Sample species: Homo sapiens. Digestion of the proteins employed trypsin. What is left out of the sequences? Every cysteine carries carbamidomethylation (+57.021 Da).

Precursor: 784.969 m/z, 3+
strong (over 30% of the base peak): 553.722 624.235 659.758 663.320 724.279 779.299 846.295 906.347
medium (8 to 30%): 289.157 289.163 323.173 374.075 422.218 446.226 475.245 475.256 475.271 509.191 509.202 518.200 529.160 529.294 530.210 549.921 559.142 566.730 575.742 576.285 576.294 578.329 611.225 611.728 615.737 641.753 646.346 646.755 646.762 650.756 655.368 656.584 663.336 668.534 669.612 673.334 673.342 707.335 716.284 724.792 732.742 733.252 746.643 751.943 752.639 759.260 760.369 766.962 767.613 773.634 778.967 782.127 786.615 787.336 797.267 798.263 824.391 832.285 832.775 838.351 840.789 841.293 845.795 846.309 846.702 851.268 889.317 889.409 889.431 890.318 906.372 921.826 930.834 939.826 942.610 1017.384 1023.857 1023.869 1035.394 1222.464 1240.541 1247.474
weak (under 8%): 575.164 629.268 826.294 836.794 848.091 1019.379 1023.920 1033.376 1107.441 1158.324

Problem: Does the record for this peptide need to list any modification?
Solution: Yes, the peptide has phosphorylation on Y9 and phosphorylation on Y13.

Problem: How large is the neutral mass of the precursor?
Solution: 2351.885 Da, i.e. (m/z − 1.00728) × 3.

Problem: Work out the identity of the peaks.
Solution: 289.163 y2, 475.245 y3, 509.191 y7-H2O++, 518.200 y7++, 553.722 y8++, 559.142 int(EY[Phospho]DA), 566.730 b9++, 576.285 y4, 611.225 y9++, 611.728 y9++ M+1, 624.235 b10++, 650.756 b11-H2O++, 659.758 b11++, 663.320 y5, 673.342 b6, 724.279 b12++, 732.742 y10++, 760.369 b7, 778.967 parent-H2O+++, 779.299 parent-NH3+++, 797.267 y11++, 832.285 y12-NH3++, 836.794 b13-H2O++, 840.789 y12++, 841.293 y12++ M+1, 845.795 b13++, 846.295 b13++ M+1, 889.317 b14++, 889.409 b8, 906.347 y6, 930.834 b15-H2O++, 939.826 b15++, 1017.384 y7-H2O, 1023.869 b16-H2O++, 1035.394 y7, 1247.474 b10

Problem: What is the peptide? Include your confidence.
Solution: GHLHDLSEY[Phospho]DAEY[Phospho]STWNR
Assignment confidence: high, 99%

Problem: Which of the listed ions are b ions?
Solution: b6, b7, b8, b9, b10, b11, b12, b13, b14 and b15.